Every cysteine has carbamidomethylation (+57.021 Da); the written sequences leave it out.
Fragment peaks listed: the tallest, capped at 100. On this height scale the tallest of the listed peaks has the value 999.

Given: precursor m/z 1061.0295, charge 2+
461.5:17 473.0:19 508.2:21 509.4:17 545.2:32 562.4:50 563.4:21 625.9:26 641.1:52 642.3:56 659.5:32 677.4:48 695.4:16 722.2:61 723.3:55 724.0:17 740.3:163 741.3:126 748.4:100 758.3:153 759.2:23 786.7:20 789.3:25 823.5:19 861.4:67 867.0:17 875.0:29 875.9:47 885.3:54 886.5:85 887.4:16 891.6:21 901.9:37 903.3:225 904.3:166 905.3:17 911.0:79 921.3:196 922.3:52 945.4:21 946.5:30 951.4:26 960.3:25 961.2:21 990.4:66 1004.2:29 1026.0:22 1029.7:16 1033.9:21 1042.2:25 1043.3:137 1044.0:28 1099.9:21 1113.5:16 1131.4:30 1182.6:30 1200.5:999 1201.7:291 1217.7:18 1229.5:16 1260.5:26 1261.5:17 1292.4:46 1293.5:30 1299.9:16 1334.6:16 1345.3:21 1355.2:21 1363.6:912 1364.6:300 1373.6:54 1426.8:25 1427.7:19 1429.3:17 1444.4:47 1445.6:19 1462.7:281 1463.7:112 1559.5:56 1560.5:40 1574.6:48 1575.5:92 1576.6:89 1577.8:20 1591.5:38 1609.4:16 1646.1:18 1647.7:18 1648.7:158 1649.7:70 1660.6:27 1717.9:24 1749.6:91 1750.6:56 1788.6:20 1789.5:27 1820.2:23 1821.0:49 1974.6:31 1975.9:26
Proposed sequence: NSVATGEVYPLELADTGAWK
Reliability: 0.99
Chemical formula: C95H145N23O32; Precursor error: +0.9 ppm; Share of listed intensity explained: 67%; Order not fixed by the main ion series: N1-V3, G6-E7, P10-L11, A14-T16, A18-K20
Ion assignments: 545.2 -> y5-NH3, 642.3 -> b7-NH3, 740.3 -> b8-H2O, 748.4 -> y7, 758.3 -> b8, 759.2 -> b8 iso1, 861.4 -> y8, 903.3 -> b9-H2O, 911.0 -> y17++, 921.3 -> b9, 922.3 -> b9 iso1, 990.4 -> y9, 1131.4 -> b11, 1182.6 -> y11-H2O, 1200.5 -> y11, 1201.7 -> y11 iso1, 1260.5 -> b12, 1261.5 -> b12 iso1, 1363.6 -> y12, 1364.6 -> y12 iso1, 1373.6 -> b13, 1426.8 -> b14-H2O, 1462.7 -> y13, 1463.7 -> y13 iso1, 1574.6 -> y14-NH3, 1648.7 -> y15, 1649.7 -> y15 iso1, 1660.6 -> b16, 1717.9 -> b17, 1749.6 -> y16, 1750.6 -> y16 iso1, 1821.0 -> y17

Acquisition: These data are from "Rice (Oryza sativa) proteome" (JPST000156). Organism: Oryza sativa. Shotgun proteogenomics of undifferentiated cultured rice cells to build a proteome database that maps peptides to the rice genome and finds novel gene features. Tryptic digests were analysed unfractionated or after strong cation exchange or isoelectric focusing fractionation. Proteins were subjected to digestion with trypsin. The instrument in this experiment was LTQ Orbitrap. Fragment tolerance: 0.5 m/z.